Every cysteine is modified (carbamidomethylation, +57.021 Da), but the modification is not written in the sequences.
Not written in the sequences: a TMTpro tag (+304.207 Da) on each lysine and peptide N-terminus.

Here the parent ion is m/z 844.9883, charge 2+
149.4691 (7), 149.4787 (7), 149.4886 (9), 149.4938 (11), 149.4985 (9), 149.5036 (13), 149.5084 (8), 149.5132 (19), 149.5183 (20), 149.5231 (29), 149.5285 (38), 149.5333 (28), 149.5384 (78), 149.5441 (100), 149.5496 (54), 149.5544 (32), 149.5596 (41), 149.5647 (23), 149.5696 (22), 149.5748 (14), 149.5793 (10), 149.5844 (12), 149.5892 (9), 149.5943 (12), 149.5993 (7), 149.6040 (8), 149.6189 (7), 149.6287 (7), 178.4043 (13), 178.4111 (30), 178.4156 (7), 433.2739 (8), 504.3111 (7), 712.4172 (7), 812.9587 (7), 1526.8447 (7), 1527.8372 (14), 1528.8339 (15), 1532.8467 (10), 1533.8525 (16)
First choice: QALSSSVSSSK (low, 55%)
Measured neutral mass: 1687.962 Da
What each peak is:
  433.2739 b_1
  504.3111 b_2
  712.4172 y_4

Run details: In terms of species, the sample is from Homo sapiens. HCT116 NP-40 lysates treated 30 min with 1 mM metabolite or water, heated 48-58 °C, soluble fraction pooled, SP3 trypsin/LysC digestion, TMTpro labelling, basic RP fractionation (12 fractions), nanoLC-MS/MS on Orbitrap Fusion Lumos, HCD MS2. Sample conditions: strain: HCT116; material: cell lysate; extract: soluble fraction after 48-58 °C heat gradient; multiplexed treatments: water control, O-acetyl-ADP-ribose, ADP-ribose, nicotinamide, NAD, AMP (1 mM each). The digesting enzyme was trypsin. Peptides were fragmented with HCD and the spectra were recorded on Orbitrap Fusion Lumos.